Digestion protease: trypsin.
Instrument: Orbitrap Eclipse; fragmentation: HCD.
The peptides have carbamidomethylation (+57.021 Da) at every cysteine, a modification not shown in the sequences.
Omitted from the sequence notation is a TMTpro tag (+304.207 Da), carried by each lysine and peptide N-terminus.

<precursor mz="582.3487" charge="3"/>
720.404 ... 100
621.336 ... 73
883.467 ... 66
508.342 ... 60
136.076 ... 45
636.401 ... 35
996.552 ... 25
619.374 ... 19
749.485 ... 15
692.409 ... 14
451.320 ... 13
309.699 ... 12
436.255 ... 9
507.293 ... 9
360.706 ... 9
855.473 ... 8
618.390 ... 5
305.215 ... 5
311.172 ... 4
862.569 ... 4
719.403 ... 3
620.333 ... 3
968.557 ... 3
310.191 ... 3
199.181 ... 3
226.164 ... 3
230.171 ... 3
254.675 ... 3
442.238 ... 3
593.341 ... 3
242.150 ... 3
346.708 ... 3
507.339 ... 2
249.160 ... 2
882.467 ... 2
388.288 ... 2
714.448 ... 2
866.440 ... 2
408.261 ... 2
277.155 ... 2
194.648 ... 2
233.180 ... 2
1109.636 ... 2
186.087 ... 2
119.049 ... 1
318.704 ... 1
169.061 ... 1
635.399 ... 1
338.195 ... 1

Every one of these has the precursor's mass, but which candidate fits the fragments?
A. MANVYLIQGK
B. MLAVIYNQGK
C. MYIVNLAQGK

Which one? A, MANVYLIQGK.

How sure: firm, 99%
Fragment assignments:
136.076: imm(Y)
186.087: AN internal
226.164: y1^2+
242.150: IQ internal
249.160: YL-CO internal
254.675: y2^2+
277.155: YL internal
305.215: intact tag
310.191: y3-NH3^2+
318.704: y3^2+
408.261: a1
436.255: b1
451.320: y1
507.293: b2
508.342: y2
593.341: a3
618.390: y3-H2O
619.374: y3-NH3
621.336: b3
636.401: y3
692.409: a4
720.404: b4
749.485: y4
855.473: a5
862.569: y5
866.440: b5-NH3
883.467: b5
968.557: a6
996.552: b6
1109.636: b7